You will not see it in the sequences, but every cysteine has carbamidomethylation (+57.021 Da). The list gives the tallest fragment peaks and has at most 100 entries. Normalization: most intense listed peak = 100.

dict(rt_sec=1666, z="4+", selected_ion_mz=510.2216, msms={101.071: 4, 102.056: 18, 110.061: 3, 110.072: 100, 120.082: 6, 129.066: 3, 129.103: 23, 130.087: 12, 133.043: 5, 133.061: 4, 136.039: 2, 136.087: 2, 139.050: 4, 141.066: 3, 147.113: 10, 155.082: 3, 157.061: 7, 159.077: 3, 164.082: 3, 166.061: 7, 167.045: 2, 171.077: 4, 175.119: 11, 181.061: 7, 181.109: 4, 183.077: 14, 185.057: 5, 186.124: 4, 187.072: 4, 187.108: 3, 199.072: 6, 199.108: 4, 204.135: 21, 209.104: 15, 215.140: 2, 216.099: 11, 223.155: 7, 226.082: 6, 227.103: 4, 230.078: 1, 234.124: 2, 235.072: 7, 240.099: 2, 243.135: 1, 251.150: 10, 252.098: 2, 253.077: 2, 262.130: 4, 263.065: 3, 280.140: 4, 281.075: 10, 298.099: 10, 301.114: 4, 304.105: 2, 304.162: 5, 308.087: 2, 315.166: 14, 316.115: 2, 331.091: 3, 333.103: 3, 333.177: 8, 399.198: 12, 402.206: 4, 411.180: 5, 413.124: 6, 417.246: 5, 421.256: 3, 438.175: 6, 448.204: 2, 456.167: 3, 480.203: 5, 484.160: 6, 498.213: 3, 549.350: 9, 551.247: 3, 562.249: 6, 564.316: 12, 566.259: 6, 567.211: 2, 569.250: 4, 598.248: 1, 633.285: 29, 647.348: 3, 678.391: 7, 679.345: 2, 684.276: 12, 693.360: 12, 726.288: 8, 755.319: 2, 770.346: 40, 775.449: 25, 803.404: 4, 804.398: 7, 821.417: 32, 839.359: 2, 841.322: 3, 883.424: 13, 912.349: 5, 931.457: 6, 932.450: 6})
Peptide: NEADCHIEADIHANDEGK
Reliability: probable, 90%
Mods: only the fixed ones
Calculated mass: 2036.8494 Da
Error: +3.9 ppm
Share of listed intensity explained: 45%
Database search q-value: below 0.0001
From protein: 34 kDa membrane antigen (HMPREF9195_02240, A0AA87NND5)
Protein positions: 88-105
Neutral mass: 2036.857 Da
Explained peaks:
- imm(E), 102.06
- imm(H), 110.07
- y1-H2O, 129.10
- y1-NH3, 130.09
- imm(C(cam)), 133.04
- y1, 147.11
- y2-H2O, 186.12
- y2-NH3, 187.11
- y2, 204.14
- a2, 216.10
- b2-H2O, 226.08
- int AND, 301.11
- y3-H2O, 315.17
- int EAD, 316.12
- y3, 333.18
- int DCH, 413.12
- int HAND, 438.18
- y4, 448.20
- int ADCH, 484.16
- y5, 562.25
- y6, 633.29
- y7, 770.35
- y8, 883.42
Probable co-eluting peptide: HAAMSADAPEFVRK, charge 3, m/z 510.59; its peaks: b2 209.10, b3 280.14, b4 411.18, b5 498.21, y4 549.35, b6 569.25, y5 678.39, b7 684.28, b8 755.32, y6 775.45

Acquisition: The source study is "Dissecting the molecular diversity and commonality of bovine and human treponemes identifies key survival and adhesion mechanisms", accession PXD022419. Experimental condition: material: cell pellet. Enzymatic digestion was performed using trypsin. Acquired on Q Exactive.